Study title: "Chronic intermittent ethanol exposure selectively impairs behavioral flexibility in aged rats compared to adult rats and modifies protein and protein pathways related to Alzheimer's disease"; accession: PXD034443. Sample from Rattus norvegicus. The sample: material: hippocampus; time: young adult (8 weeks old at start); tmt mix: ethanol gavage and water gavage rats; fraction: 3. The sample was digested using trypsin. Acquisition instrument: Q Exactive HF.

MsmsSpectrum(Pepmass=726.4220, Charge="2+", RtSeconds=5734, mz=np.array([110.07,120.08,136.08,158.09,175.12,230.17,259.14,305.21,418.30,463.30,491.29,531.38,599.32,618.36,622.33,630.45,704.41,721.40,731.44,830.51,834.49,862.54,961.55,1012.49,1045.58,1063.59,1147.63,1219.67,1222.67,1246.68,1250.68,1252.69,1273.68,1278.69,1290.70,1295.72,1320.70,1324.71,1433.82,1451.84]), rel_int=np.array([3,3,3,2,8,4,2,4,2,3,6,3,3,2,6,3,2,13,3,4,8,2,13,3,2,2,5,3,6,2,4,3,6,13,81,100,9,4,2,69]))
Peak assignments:
y(1) +R 175.12
y(5) 618.36
y(6) +I 731.44
y(7) +V 830.51
y(8) +M 961.55
b(1) +(+304.21)-W 491.29
b(2) +M 622.33
b(3) +V 721.40
b(4) +I 834.49
b(6) +QT 1063.59
y(1)-17 158.09
y(2)-17 259.14
b(6)-18 1045.58
a(1) 463.30
parent 1451.84
cleaved tag 305.21
Best hit: (+304.21)-WMVIQTLTR [99%]
PTMs: a TMTpro tag on the N-terminus; Elemental formula: C60[13C]7H111N15[15N]2O16S; Calculated monoisotopic mass: 1450.8291 Da; Error: +0.2 ppm; Explained intensity: 35%; Backbone bonds with an ion: 6 of 8; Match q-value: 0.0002